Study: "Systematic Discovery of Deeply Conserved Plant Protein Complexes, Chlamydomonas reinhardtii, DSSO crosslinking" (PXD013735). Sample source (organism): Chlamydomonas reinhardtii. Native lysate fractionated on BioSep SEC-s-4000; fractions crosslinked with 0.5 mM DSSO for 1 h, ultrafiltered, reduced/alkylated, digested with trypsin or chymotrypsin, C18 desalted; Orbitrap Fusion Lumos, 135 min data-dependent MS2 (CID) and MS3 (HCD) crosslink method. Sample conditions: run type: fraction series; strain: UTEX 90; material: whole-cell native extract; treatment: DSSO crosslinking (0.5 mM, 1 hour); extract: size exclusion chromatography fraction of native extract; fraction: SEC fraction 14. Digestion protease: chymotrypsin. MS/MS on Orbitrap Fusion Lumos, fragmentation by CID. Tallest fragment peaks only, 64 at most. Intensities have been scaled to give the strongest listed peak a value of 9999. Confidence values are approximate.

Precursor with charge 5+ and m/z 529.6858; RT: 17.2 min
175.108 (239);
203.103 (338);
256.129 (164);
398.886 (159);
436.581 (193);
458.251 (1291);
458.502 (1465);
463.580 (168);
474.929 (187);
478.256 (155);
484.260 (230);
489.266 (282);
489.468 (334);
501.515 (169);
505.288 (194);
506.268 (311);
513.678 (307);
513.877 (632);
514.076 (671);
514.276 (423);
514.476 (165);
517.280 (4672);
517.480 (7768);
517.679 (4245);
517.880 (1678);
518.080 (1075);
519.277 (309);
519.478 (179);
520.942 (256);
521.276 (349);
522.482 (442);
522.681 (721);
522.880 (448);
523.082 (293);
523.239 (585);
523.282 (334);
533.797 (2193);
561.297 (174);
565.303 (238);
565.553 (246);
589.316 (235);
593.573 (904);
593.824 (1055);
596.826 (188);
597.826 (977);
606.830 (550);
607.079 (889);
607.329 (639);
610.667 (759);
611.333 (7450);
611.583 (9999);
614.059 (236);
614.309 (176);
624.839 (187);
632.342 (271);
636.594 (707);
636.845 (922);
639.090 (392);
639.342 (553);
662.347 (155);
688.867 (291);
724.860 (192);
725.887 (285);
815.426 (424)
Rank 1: TTAIQKGDHKAGEIQGQTRQHARL
ID confidence: 0.90
Mods: none; Calculated mass: 2643.3953 Da; Precursor mass error: -1.0 ppm; Backbone bonds with an ion: 6 of 23; Observed mass: 2643.393 Da
Fragment assignments: 505.288 [y8^2] | 533.797 [y9^2] | 597.826 [y10^2] | 398.886 [y10^3] | 436.581 [y11^3] | 610.667 [y16^3] | 489.266 [y22^5] | 203.103 [b2] | 815.426 [b8] | 725.887 [b14^2] | 484.260 [b14^3] | 607.329 [y5-17] | 589.316 [y10-17^2] | 256.129 [b3-18] | 175.108 [a2] | 489.468 [y22^5 isotope]